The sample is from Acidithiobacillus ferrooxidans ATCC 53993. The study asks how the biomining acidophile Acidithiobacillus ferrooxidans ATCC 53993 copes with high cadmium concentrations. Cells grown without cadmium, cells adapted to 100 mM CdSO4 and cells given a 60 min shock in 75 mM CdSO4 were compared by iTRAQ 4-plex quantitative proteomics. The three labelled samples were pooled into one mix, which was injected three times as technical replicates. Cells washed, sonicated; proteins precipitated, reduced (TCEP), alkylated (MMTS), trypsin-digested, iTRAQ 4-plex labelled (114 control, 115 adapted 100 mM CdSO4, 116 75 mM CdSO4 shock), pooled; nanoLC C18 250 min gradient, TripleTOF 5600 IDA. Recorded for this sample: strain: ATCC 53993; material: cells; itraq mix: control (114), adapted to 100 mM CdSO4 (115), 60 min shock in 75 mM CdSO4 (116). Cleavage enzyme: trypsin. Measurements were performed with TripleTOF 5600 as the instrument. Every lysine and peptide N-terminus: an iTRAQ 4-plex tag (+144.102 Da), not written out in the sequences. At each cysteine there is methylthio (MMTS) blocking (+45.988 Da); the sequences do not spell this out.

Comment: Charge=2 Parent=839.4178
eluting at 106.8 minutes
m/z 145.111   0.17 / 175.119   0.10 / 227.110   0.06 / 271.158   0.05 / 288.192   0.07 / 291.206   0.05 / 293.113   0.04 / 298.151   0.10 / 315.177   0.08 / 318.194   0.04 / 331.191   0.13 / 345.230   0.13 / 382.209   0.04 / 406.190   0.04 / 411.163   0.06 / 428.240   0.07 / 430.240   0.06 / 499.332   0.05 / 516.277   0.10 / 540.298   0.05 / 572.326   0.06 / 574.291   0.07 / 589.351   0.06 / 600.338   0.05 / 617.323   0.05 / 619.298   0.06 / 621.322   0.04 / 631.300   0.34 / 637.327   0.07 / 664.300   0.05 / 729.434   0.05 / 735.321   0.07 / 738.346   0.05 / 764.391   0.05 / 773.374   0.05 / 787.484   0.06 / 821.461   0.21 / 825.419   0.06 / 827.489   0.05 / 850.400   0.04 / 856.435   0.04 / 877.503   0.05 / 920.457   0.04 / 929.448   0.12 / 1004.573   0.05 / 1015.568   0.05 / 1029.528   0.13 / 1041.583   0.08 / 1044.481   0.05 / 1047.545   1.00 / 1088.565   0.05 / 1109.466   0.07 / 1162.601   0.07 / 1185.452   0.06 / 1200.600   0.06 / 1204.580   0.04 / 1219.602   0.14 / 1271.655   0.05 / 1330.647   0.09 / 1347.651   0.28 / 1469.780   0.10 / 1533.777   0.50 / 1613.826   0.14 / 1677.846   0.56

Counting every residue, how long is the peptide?
The peptide is 13 residues long.

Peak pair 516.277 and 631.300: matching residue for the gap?
Gap: 115.023 | Match: aspartate (D) | Residue mass: 115.027

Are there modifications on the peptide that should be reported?
No modification to report.

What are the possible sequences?
WQGDPEALYEGLR
Assignment confidence: 99%

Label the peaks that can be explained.
175.119	y(1)
345.230	y(3)
637.327	y(5)
821.461	y(7)
1047.545	y(9)
1162.601	y(10)
1219.602	y(11)
1347.651	y(12)
331.191	b(1)
516.277	b(3)
631.300	b(4)
1204.580	b(9)
1029.528	y(9)-H2O
1330.647	y(12)-NH3
1677.846	precursor
293.113	YE internal
574.291	PEALY internal
145.111	cleaved tag